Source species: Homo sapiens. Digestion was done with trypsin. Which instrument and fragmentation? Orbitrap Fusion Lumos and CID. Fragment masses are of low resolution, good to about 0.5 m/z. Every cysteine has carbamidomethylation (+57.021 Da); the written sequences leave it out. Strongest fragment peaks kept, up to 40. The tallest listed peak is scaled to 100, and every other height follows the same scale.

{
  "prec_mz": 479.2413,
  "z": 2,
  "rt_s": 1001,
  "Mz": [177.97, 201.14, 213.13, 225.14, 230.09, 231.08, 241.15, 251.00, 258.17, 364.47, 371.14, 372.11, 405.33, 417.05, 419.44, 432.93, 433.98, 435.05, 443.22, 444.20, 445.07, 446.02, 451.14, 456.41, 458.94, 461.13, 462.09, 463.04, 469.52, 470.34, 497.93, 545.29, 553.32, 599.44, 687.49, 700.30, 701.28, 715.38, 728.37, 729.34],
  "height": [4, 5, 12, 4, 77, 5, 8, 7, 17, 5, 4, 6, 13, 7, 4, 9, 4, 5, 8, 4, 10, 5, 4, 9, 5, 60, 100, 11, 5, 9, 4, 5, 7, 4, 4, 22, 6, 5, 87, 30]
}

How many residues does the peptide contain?
8 amino acid residues.

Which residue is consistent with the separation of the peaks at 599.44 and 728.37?
Peak-to-peak difference 128.93; matches glutamate (E), residue mass 129.04.

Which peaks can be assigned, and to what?
  230.09 y2
  456.41 y4
  553.32 y5
  700.30 y6
  258.17 b2
  405.33 b3
  599.44 b5
  728.37 b6
  213.13 y2-17
  241.15 b2-17
  470.34 parent-18^2+
  701.28 y6 13C
  729.34 b6 13C

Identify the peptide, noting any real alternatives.
1) TRFPPEPN [0.98]

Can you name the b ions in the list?
b2, b3, b5 and b6.